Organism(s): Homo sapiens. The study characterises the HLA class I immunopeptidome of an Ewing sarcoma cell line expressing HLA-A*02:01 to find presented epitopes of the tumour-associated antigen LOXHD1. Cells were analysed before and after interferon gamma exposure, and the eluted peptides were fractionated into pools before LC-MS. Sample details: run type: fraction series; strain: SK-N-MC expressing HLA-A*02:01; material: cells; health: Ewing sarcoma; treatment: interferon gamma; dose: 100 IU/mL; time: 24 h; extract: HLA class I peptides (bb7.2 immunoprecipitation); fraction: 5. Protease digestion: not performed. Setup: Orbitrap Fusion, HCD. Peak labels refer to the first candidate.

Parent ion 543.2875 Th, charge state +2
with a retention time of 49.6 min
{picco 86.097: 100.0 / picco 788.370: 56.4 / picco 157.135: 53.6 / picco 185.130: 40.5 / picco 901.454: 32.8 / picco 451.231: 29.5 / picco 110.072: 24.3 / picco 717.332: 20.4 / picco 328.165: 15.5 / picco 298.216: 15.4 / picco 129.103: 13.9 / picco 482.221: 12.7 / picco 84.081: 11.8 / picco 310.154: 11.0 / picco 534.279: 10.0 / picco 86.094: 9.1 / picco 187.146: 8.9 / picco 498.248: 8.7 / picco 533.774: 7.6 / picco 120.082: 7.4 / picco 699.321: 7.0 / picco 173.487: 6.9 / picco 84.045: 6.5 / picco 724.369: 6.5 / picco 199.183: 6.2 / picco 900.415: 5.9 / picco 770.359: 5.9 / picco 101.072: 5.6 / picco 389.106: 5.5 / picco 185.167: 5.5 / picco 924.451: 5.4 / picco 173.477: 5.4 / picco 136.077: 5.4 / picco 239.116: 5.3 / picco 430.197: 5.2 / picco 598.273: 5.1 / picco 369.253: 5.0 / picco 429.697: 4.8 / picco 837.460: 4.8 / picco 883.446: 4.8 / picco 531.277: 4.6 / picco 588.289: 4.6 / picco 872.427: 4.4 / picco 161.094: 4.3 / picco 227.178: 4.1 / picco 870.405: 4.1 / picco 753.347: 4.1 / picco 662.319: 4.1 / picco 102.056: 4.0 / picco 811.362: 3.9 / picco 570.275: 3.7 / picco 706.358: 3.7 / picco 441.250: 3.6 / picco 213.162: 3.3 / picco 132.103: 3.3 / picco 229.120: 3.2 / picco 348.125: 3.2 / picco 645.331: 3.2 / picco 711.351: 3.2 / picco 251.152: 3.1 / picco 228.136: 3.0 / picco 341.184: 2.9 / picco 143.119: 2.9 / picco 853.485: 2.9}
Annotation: 328.165 = y3 +HTA | 441.250 = y4 +I | 588.289 = y5 +M[+15.9949] | 717.332 = y6 +E | 788.370 = y7 +A | 901.454 = y8 +I | 451.231 = y8(2+) | 185.130 = b2 +AL | 298.216 = b3 +I | 369.253 = b4 +A | 645.331 = b6 +EM[+15.9949] | 310.154 = y3-H2O | 570.275 = y5-H2O | 699.321 = y6-H2O | 724.369 = y7-CH4SO | 770.359 = y7-H2O | 837.460 = y8-CH4SO | 883.446 = y8-H2O | 157.135 = a2 | 199.183 = int(LI-CO) | 227.178 = int(LI) | 239.116 = int(HT) | 251.152 = int(IH) | 348.125 = int(AEM[+15.9949]) | 84.045 = Imm-E-H2O | 86.097 = Imm-L/I | 102.056 = Imm-E | 110.072 = Imm-H
Putative IDs: {"ALIAEM[+15.9949]IHTA": "99%"}
Modified residues: oxidation on M6
Molecular formula: C47H80N12O15S
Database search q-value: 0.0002
Species: Homo sapiens
Observed mass: 1084.560 Da